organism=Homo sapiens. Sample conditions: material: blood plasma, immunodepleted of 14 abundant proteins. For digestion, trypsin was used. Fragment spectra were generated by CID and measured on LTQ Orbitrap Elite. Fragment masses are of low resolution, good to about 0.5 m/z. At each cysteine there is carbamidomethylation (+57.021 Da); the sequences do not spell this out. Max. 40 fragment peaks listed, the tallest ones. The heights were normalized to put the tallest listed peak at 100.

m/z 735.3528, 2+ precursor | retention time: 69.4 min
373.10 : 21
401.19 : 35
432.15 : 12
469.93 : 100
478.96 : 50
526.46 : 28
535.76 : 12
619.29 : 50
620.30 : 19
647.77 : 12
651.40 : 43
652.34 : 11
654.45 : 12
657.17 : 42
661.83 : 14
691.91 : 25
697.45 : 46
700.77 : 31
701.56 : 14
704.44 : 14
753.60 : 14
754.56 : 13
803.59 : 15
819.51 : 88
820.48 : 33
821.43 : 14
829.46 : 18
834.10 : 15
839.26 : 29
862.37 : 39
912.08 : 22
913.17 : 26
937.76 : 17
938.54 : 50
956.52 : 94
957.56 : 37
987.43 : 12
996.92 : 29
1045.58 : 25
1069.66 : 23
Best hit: [Formyl]-EGWIHTVCINGR - weak
Precursor neutral mass: 1468.691 Da
Peak assignments:
956.52: y8
819.51: y7
478.96: y8^2
619.29: y5
651.40: b5
657.17: y11^2
957.56: y8 M+1
401.19: b3
820.48: y7 M+1
526.46: y9-H2O^2
1069.66: y9
373.10: a3
620.30: y5 M+1
652.34: b5 M+1